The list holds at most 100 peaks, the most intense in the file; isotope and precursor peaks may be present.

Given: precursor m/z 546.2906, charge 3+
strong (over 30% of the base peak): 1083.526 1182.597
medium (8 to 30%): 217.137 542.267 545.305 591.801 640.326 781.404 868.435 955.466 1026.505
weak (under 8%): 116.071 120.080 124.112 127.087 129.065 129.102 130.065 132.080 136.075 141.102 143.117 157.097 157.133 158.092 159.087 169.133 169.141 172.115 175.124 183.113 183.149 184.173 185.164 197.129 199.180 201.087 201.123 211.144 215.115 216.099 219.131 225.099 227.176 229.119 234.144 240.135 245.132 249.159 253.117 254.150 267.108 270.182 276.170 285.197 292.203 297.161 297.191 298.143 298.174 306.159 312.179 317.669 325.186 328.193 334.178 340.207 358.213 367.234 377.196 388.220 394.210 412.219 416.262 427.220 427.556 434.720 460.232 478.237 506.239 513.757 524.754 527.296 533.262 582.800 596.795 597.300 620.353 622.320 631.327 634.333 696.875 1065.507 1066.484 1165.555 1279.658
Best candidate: MILPVGASSFKEAMR
Confidence in the match: confident, 99%
Next best: n/a
PTMs: none | Elemental formula: C72H121N19O20S2 | Error: +1.4 ppm | Protein: Beta-enolase (Eno3, P21550) | Neutral mass: 1635.850 Da | Residues the ladder does not order: M1-I2, M14-R15
Peaks accounted for:
120.080: immonium F
129.065: int GA
129.102: int VG-CO
157.097: int VG
158.092: y1-NH3
169.133: int PV-CO
183.149: int LP-CO
197.129: int PV
199.180: int IL-CO
201.087: int EA
211.144: int LP
216.099: int GAS
217.137: a2
227.176: int IL
245.132: b2
254.150: int PVG
276.170: int FK
306.159: y2
317.669: y5²⁺
325.186: int PVGA
340.207: b3-H2O
358.213: b3
367.234: int LPVG
377.196: y3
412.219: int PVGAS
427.220: y12³⁺
427.556: y12³⁺ M+1
434.720: y7²⁺
478.237: y8²⁺
506.239: y4
513.757: y9²⁺
533.262: y10-H2O²⁺
542.267: y10²⁺
582.800: y11-H2O²⁺
591.801: y11²⁺
622.320: b12-NH3²⁺
631.327: y12-H2O²⁺
634.333: y5
640.326: y12²⁺
696.875: y13²⁺
781.404: y6
868.435: y7
955.466: y8
1026.505: y9
1065.507: y10-H2O
1083.526: y10
1182.597: y11
1279.658: y12

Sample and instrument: Organism of origin: Mus musculus. The sample: strain: CBB6F1; material: mandible (dentary); genotype: wild type; treatment: post-mortem at 21 °C; time: 24 h post-mortem. Enzymatic digestion was performed using trypsin. The measurements were made on Q Exactive.